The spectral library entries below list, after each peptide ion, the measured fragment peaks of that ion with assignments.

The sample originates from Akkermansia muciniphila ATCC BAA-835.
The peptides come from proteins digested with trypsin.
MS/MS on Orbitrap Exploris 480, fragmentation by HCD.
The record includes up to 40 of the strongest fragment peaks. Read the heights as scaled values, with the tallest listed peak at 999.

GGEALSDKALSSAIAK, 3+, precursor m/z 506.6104
102.055 = 282 = immonium E
115.050 = 250 = b2
120.081 = 144
129.102 = 999 = y1-H2O
136.076 = 142
147.113 = 118 = y1
157.133 = 147
175.119 = 134
187.071 = 90
199.180 = 222
200.139 = 115 = y2-H2O
218.150 = 180 = y2
244.095 = 208 = b3
315.132 = 127 = b4
444.779 = 98 = y9 2+
530.330 = 110
545.809 = 362 = y11 2+
549.282 = 176
558.312 = 96
576.336 = 351 = y6
602.352 = 336 = y12 2+
628.346 = 92
629.328 = 198
630.328 = 202
637.869 = 361 = y13 2+
643.413 = 94
667.828 = 120
689.423 = 180 = y7
702.389 = 85 = y14 2+
715.896 = 157
716.398 = 310
741.427 = 93
742.433 = 148
760.460 = 226 = y8
780.421 = 129
780.920 = 243
829.409 = 96 = b9
836.963 = 87
837.464 = 229
994.522 = 128
Probability correct: 99%